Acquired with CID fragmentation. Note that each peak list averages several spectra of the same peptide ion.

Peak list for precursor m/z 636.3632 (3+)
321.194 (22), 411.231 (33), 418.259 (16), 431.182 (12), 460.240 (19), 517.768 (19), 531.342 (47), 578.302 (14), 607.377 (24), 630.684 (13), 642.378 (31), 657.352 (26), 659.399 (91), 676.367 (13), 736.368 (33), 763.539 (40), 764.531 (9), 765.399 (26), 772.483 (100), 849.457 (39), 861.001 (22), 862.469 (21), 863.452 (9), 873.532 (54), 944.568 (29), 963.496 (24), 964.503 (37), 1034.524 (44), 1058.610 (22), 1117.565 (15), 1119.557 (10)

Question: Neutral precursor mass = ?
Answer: Neutral mass = 3 × (m/z − 1.00728) = 1906.068 Da.

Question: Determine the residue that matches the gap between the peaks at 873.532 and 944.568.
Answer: Between the peaks lies a gap of 71.036, matching alanine (A), for which the residue mass is 71.037.

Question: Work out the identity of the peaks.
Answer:
| m/z | ion |
|---|---|
| 418.259 | y4 |
| 531.342 | y5 |
| 659.399 | y6 |
| 772.483 | y7 |
| 873.532 | y8 |
| 944.568 | y9 |
| 1058.610 | y10 |
| 861.001 | y15++ |
| 736.368 | b6 |
| 849.457 | b7 |
| 963.496 | b8 |
| 1034.524 | b9 |
| 517.768 | b9++ |
| 642.378 | y6-NH3 |
| 321.194 | y6-H2O++ |
| 1117.565 | b10-H2O |
| 630.684 | prec-NH3+++ |

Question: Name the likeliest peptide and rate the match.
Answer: GEILHWINATLQLSLAK (near certain)

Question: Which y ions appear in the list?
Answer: y4, y5, y6, y7, y8, y9, y10 and y15.

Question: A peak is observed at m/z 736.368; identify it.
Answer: What appears at m/z 736.368 is b6, namely the first 6 residues (GEILHW), charge 1+.

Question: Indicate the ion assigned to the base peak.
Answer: The ion at m/z 772.483 is y7, corresponding to the last 7 residues (LQLSLAK), charge 1+.